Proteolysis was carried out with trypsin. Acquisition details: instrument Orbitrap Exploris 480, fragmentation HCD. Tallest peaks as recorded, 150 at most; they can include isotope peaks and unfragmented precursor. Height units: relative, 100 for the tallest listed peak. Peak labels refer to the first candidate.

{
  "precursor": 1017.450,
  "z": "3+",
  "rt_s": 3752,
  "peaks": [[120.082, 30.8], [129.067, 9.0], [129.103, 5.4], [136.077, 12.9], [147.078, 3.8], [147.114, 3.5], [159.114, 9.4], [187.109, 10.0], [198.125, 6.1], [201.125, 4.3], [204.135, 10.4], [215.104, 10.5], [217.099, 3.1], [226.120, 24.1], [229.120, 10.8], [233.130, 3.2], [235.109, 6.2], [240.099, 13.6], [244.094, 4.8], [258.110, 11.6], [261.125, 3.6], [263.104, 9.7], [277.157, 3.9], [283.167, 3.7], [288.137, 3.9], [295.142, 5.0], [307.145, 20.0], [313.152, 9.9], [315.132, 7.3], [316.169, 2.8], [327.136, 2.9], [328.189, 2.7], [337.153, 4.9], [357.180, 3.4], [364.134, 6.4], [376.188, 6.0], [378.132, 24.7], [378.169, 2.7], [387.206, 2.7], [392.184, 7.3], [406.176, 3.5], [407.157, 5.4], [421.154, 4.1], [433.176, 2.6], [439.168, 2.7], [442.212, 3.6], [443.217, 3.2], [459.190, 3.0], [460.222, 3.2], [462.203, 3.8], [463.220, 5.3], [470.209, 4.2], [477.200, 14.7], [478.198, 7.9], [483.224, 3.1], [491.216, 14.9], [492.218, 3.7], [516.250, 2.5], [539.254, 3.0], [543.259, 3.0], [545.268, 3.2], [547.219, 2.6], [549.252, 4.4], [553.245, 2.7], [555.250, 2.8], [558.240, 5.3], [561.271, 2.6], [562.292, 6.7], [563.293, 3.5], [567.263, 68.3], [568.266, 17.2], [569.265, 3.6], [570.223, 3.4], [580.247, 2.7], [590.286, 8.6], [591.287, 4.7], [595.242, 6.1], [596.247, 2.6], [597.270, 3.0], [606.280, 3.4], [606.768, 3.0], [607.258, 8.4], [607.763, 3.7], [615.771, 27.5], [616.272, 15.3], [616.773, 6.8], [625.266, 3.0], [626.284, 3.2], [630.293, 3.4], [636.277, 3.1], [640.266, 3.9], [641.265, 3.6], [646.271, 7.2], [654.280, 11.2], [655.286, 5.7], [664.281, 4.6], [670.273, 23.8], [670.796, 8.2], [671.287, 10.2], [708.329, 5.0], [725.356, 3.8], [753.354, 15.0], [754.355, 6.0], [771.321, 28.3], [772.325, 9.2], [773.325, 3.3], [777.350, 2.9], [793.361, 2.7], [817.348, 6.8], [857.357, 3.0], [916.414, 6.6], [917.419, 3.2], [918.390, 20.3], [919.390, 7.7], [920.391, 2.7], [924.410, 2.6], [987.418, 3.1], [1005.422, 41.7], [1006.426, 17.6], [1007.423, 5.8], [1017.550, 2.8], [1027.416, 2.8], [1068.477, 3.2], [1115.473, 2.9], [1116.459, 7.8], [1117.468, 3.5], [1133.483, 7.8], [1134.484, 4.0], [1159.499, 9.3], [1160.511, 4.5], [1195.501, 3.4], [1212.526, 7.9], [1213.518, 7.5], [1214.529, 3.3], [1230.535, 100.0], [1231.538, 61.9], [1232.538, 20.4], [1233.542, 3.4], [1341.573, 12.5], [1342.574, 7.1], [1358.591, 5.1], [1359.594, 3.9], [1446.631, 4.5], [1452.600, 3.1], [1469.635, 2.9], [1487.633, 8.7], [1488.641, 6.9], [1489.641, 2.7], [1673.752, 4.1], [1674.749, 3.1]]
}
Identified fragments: y1 = 147.114, y2 = 204.135, y3 = 307.145, y4 = 470.209, y5 = 567.263, y6 = 670.273, y7 = 771.321, y8 = 918.390, y9 = 1005.422, y10 = 1133.483, y11^2 = 615.771, y12 = 1358.591, y13 = 1487.633, y15 = 1673.752, b2 = 215.104, b4 = 477.200, b5 = 590.286, b6 = 753.354, b7 = 916.414, b10 = 1159.499, b11 = 1230.535, y1-H2O = 129.103, y9-H2O = 987.418, y10-H2O = 1115.473, y10-NH3 = 1116.459, y10-H2O^2 = 558.240, y11-H2O^2 = 606.768, y11-NH3^2 = 607.258, y12-NH3 = 1341.573, y12-H2O^2 = 670.796, y12-NH3^2 = 671.287, y13-H2O = 1469.635, b4-H2O = 459.190, b11-H2O = 1212.526, b13-H2O = 1446.631, a2 = 187.109, a5 = 562.292, a6 = 725.356, internal QP-CO = 198.125, internal DL-CO = 201.125, internal FS-H2O = 217.099, internal QP = 226.120, internal DL = 229.120, internal PY-CO = 233.130, internal FS = 235.109, internal EQ-H2O = 240.099, internal GGE = 244.094, internal EQ = 258.110, internal PY = 261.125, internal DF = 263.104, internal LY = 277.157, internal PQS-H2O = 295.142, internal PQS = 313.152, internal GGEA = 315.132, internal YY = 327.136, internal VEQ = 357.180, internal CPY = 364.134, internal FDL = 376.188, internal DFD = 378.132, internal DLY = 392.184, internal YGGE = 407.157, internal PYCG = 421.154, internal SFTC = 439.168, internal PQSF = 460.222, internal FSVE = 463.220, internal EQPQ = 483.224, internal DFDL = 491.216, internal FDLY = 539.254, internal DLYY = 555.250, internal PQSFT = 561.271, internal PQSFTC = 664.281, immonium F = 120.082, immonium Y = 136.077, internal DFDL+i = 492.218, a5+i = 563.293, y5+i = 568.266, y5+2i = 569.265, b5+i = 591.287, y11-NH3^2+i = 607.763, y11^2+i = 616.272, y11^2+2i = 616.773, b6+i = 754.355, y7+i = 772.325, y7+2i = 773.325, b7+i = 917.419, y8+i = 919.390, y8+2i = 920.391, y9+i = 1006.426, y9+2i = 1007.423, y10-NH3+i = 1117.468, y10+i = 1134.484, b10+i = 1160.511, b11+i = 1231.538, b11+2i = 1232.538, b11+3i = 1233.542, y12-NH3+i = 1342.574, y12+i = 1359.594, y13+i = 1488.641, y13+2i = 1489.641, y15+i = 1674.749
Possible peptides:
* VDFDLYYGGEAFSVEQPQSFTCPYCGK [0.99]
Matched intensity: 84%
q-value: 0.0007
Neutral mass: 3049.328 Da
Order not fixed by the main ion series: V1-D2, F3-D4, G8-E10, S13-V14